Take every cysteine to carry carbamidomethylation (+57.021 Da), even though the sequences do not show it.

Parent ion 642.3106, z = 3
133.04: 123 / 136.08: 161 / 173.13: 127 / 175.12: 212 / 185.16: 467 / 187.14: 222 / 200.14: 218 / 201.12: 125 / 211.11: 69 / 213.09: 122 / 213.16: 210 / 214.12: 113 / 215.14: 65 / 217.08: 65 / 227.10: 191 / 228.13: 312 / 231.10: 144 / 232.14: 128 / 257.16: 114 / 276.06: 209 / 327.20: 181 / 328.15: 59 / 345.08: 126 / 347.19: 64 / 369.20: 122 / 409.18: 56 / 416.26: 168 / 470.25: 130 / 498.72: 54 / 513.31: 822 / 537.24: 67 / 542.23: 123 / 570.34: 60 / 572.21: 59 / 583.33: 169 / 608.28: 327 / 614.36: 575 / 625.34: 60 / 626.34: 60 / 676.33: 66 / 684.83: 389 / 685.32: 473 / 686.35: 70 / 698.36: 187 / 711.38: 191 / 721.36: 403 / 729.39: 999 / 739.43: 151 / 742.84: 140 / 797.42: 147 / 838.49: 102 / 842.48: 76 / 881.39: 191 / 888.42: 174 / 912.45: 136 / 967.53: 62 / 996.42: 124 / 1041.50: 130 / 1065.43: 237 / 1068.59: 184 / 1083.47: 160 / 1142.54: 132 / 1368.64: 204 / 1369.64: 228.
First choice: DGVHQALCDSIDTPGALR
Chance of being right: 99%
Alternative assignments: n/a
Theoretical neutral mass: 1923.9109 Da
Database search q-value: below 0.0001
Source protein: Cysteine--tRNA ligase, cytoplasmic (NEMVEDRAFT_v1g159064, A7RID2)
Species: Nematostella vectensis
Precursor neutral mass: 1923.910 Da
Fragment ions: imm(C(cam)) = 133.04, int(SI-28) = 173.13, y1 = 175.12, int(SI) = 201.12, int(DT) = 217.08, y5(2+) = 257.16, int(CD) = 276.06, b4 = 409.18, y4 = 416.26, b9(2+) = 498.72, y5 = 513.31, b5 = 537.24, b10(2+) = 542.23, b6 = 608.28, y6 = 614.36, y7-18 = 711.38, b7 = 721.36, y7 = 729.39, y8 = 842.48, b8 = 881.39, b9 = 996.42, b10-18 = 1065.43, b10 = 1083.47

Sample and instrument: Material from Nematostella vectensis was analysed. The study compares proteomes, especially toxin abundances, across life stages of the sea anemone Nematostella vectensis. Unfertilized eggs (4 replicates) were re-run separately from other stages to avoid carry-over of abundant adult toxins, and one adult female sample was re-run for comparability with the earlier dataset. Digestion: trypsin. Spectra were acquired by HCD fragmentation; the instrument was Q Exactive.